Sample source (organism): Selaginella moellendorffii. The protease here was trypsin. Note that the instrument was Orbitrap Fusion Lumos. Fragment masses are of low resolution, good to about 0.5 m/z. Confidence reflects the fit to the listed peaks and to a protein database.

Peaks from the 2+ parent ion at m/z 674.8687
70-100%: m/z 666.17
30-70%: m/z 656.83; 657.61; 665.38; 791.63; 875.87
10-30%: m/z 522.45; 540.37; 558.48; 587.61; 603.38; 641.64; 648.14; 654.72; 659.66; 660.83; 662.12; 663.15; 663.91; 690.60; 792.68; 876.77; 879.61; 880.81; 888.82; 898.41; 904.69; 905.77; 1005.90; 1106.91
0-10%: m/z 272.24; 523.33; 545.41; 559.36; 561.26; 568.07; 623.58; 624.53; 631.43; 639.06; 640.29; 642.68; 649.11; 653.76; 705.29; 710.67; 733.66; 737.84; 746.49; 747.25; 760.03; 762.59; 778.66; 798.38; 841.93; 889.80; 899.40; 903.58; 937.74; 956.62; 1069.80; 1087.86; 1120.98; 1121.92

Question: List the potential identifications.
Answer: ELTTLTSDIISR
Estimated probability: 0.99

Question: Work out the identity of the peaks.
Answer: 540.37 [b5-H2O], 558.48 [b5], 603.38 [y5], 641.64 [b6-H2O], 642.68 [b6-H2O iso1], 659.66 [b6], 666.17 [parent-H2O++], 690.60 [y6], 746.49 [b7], 791.63 [y7], 792.68 [y7 iso1], 904.69 [y8], 905.77 [y8 iso1], 956.62 [b9-H2O], 1005.90 [y9], 1069.80 [b10-H2O], 1087.86 [b10], 1106.91 [y10]

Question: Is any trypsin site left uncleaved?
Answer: Count: 0.